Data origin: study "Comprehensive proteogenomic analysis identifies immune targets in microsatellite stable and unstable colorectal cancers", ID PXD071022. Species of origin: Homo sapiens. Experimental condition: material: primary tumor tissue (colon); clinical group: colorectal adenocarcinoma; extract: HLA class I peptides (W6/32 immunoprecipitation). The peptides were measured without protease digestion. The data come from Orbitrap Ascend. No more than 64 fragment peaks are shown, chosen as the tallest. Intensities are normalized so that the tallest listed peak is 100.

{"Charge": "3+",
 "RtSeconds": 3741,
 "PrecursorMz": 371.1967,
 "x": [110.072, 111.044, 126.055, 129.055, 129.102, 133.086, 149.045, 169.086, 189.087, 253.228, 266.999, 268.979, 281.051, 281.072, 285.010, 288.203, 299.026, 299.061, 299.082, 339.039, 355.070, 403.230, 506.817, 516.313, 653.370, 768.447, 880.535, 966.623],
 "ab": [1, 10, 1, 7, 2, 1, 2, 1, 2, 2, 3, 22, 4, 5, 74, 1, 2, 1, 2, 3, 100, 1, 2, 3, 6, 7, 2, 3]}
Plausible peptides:
1) EITDHLDRL | 60%
2) SELEHLDRL | 30%
Neutral mass: 1110.568 Da
Peaks accounted for (top candidate):
ion	m/z
y2+	288.20
y3+	403.23
y4+	516.31
y5+	653.37
immonium H	110.07